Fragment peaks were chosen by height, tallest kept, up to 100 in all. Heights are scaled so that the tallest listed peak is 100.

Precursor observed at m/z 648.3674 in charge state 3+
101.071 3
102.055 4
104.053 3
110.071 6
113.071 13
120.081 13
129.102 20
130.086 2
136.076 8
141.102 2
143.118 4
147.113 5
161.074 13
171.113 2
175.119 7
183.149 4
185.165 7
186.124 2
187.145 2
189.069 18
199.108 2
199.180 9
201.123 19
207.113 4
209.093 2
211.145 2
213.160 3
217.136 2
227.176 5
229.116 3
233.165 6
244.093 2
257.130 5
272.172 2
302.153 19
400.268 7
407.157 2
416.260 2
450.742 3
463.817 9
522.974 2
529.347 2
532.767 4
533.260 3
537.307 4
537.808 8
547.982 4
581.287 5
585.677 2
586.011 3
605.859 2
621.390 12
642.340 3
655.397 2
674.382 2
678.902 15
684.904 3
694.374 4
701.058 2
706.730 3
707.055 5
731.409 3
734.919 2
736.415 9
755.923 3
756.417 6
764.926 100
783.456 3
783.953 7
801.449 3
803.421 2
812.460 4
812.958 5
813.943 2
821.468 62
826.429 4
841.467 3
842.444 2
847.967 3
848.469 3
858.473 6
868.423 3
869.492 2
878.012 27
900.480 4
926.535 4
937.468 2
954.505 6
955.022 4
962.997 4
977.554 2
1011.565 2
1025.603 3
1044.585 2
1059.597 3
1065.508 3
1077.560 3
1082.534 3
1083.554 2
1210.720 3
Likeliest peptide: GMLLGDDSLDRLKLGIAR (confidence 99%)
Elemental formula: C83H147N25O26S; Calculated monoisotopic mass: 1942.0670 Da; Matched intensity: 57%; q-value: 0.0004; Organism: Akkermansia muciniphila; Observed mass: 1942.080 Da; Stretches of unproven order: G1-M2, S8-D10, R11-K13, G15-A17
Ions assigned: immonium M = 104.05, LG-CO internal = 143.12, a2 = 161.07, LG internal = 171.11, y1 = 175.12, b2 = 189.07, LL-CO internal = 199.18, SL internal = 201.12, LL internal = 227.18, LD internal = 229.12, b3 = 302.15, y4 = 416.26, y8(2+) = 463.82, y5 = 529.35, y15(3+) = 547.98, y16(3+) = 585.68, y16(3+) isotope = 586.01, y11(2+) = 621.39, y12(2+) = 678.90, y13(2+) = 736.42, y14-H2O(2+) = 755.92, y14-NH3(2+) = 756.42, y14(2+) = 764.93, y15-H2O(2+) = 812.46, y15-NH3(2+) = 812.96, y15(2+) = 821.47, y16-NH3(2+) = 869.49, y16(2+) = 878.01

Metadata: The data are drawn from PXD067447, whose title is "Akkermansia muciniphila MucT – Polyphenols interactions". Material from Akkermansia muciniphila ATCC BAA-835 was analysed. Experimental condition: strain: MucT (ATCC BAA-835); material: cells; medium: basal medium; treatment: vehicle control; time: 21 h. The sample was digested using trypsin. Spectra were acquired by HCD fragmentation; the instrument was Orbitrap Exploris 480.